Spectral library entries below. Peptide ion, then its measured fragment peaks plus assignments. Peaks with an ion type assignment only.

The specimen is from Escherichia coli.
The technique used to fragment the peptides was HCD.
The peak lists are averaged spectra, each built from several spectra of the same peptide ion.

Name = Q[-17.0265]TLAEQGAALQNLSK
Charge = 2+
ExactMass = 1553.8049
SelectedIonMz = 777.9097
129.103 <14> [y1-18] 147.114 <13> [y1] 173.093 <9> [internal AE-28] 201.089 <57> [internal AE] 234.147 <34> [y2] 240.100 <12> [internal EQ-18] 258.110 <8> [internal EQ] 298.178 <7> [a3]
308.163 <49> [b3-18] 311.137 <12> [internal AEQ-18] 314.174 <14> [internal LAE] 326.173 <81> [b3] 329.148 <10> [internal AEQ] 347.232 <11> [y3] 369.216 <18> [a4] 397.211 <75> [b4]
461.275 <32> [y4] 506.287 <11> [y10-18^2] 526.255 <22> [b5] 571.324 <7> [y5-18] 572.309 <14> [y5-17] 589.335 <31> [y5] 693.325 <7> [b7-18] 702.420 <39> [y6]
711.335 <42> [b7] 773.457 <50> [y7] 782.373 <12> [b8] 844.494 <22> [y8] 901.516 <100> [y9] 1011.565 <7> [y10-18] 1012.550 <38> [y10-17] 1029.576 <31> [y10]
1158.619 <20> [y11]
Estimated confidence: 0.99

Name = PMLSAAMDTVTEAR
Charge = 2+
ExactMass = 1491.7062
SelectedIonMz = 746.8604
104.053 <8> [M immonium] 175.119 <19> [y1] 201.105 <78> [a2] 229.100 <100> [b2] 246.156 <16> [y2] 342.184 <25> [b3] 411.205 <8> [b4-18] 429.216 <12> [b4]
575.310 <7> [y5] 676.363 <22> [y6] 791.390 <20> [y7] 922.427 <27> [y8] 993.467 <38> [y9] 1064.504 <28> [y10] 1151.536 <51> [y11] 1264.620 <39> [y12]
1395.657 <8> [y13]
Estimated confidence: 0.99

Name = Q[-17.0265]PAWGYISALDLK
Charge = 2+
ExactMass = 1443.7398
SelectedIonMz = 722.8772
129.102 <21> [y1-18] 130.086 <9> [y1-17] 136.076 <20> [Y immonium] 147.113 <22> [y1] 159.092 <100> [W immonium] 181.097 <10> [a2] 201.123 <12> [internal IS] 209.092 <13> [b2]
230.129 <30> [internal AW-28] 252.134 <8> [a3] 258.124 <27> [internal AW] 260.197 <30> [y2] 315.144 <12> [internal AWG] 375.224 <25> [y3] 387.187 <16> [internal SALD] 438.213 <64> [a4]
466.208 <25> [b4] 488.308 <14> [y4] 523.230 <66> [b5] 559.345 <15> [y5] 646.377 <53> [y6] 658.298 <8> [a6] 686.291 <10> [b6] 759.461 <46> [y7]
922.528 <24> [y8] 979.545 <91> [y9]
Estimated confidence: 0.99